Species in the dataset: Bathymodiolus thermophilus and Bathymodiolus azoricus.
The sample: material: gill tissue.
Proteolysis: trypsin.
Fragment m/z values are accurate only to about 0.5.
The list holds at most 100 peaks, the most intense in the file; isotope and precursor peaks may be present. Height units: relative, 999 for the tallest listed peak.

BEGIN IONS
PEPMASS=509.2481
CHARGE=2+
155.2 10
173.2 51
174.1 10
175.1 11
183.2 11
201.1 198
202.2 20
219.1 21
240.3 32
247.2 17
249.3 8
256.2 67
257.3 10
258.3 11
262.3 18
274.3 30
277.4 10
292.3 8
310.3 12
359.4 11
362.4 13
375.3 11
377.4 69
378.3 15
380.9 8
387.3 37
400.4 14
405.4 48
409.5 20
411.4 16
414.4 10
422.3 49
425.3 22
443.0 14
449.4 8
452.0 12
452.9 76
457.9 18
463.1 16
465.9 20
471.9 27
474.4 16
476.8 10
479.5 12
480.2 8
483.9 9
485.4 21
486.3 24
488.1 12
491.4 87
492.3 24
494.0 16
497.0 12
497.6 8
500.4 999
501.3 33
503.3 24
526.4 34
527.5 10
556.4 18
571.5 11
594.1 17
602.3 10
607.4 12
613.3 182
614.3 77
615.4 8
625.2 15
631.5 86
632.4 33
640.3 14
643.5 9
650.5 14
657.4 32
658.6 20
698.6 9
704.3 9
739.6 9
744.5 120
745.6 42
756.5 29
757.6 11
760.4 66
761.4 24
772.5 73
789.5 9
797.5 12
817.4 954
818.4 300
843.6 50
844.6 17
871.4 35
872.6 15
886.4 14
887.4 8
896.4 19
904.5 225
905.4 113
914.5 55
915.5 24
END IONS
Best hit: LSGFSDTYK (prob. 99%)
Formula: C46H68N10O16
Monoisotopic mass: 1016.4815 Da
Precursor mass error: +0.2 ppm
Bonds covered: 6 of 8
Residues the ladder does not order: D6-Y8
Labelled peaks:
mz,ion
173.2,a2+
201.1,b2+
240.3,b3-H2O+
387.3,b4-H2O+
405.4,b4+
452.9,y8++
492.3,b5+
500.4,precursor-H2O++
526.4,y4+
527.5,y4+ isotope
613.3,y5+
614.3,y5+ isotope
760.4,y6+
761.4,y6+ isotope
817.4,y7+
818.4,y7+ isotope
871.4,b8+
872.6,b8+ isotope
904.5,y8+
905.4,y8+ isotope